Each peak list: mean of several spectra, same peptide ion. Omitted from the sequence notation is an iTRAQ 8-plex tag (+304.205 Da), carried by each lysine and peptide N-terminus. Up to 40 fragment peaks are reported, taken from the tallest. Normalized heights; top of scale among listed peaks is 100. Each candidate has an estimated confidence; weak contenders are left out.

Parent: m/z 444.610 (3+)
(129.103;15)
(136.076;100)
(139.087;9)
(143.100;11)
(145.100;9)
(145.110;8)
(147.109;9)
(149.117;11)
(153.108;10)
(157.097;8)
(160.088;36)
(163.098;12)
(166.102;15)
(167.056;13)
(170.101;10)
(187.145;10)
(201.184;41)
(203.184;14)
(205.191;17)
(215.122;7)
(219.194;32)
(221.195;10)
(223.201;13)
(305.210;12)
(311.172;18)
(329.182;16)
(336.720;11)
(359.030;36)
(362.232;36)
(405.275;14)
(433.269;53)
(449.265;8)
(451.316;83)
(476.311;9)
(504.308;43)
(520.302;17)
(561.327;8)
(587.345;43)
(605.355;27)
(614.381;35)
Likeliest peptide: GAATLYK - 0.99
Modified residues: only the fixed ones; Share of listed intensity explained: 51%; From protein: Elongation factor P-like protein (yeiP, P0A6N8); Protein positions: 34-40; Organism: Escherichia coli; Order taken from the database: none
Interpreted peaks:
  451.316 y_1+
  614.381 y_2+
  362.232 b_1+
  433.269 b_2+
  504.308 b_3+
  605.355 b_4+
  587.345 b_4-H2O+
  405.275 a_2+
  476.311 a_3+
  136.076 imm Y
  305.210 cleaved tag

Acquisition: The sample derives from Escherichia coli. Fragmentation was done with HCD.